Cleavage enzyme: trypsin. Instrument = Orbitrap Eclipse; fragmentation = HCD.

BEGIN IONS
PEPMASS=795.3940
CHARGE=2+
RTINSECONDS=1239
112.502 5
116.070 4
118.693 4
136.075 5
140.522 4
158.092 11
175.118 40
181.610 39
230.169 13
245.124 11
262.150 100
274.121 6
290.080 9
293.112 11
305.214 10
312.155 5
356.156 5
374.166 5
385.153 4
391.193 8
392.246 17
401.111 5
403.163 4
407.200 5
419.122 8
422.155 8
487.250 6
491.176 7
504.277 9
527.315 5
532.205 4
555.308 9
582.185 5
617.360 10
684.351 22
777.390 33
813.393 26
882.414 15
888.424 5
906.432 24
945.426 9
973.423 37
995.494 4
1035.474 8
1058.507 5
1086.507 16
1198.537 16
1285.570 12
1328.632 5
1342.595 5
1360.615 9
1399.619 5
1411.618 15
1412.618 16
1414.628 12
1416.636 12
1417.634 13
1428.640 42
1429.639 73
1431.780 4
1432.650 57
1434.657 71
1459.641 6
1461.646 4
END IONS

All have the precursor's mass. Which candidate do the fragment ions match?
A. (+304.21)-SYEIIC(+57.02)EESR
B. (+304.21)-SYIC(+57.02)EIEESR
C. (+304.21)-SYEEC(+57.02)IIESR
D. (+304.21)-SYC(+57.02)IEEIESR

C - (+304.21)-SYEEC(+57.02)IIESR. A count of matched b and y ions gives 10 for A, 8 for B, 16 for C and 10 for D.

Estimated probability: 99%
Ion assignments: y2+ = 262.15, y1+ = 175.12, b5+ = 973.42, y6+ = 777.39, b4+ = 813.39, y7+ = 906.43, b3+ = 684.35, b1+ = 392.25, y9+ = 1198.54, b6+ = 1086.51, y1-NH3+ = 158.09, y2-NH3+ = 245.12, int(YE) = 293.11, cleaved tag = 305.21, y5+ = 617.36, int(EC(+57.02)) = 290.08, y4+ = 504.28, a5+ = 945.43, b2+ = 555.31, y3+ = 391.19, int(YEE) = 422.16, y8+ = 1035.47, int(EEC(+57.02)) = 419.12, int(C(+57.02)I) = 274.12, y4-NH3+ = 487.25, a6+ = 1058.51, immonium Y = 136.08, a2+ = 527.32, int(YEEC(+57.02)) = 582.19, int(EEC(+57.02)-H2O) = 401.11, b8+ = 1328.63, y3-NH3+ = 374.17, y7-H2O+ = 888.42, int(EC(+57.02)I-H2O) = 385.15, int(EEC(+57.02)I) = 532.21, int(EC(+57.02)I) = 403.16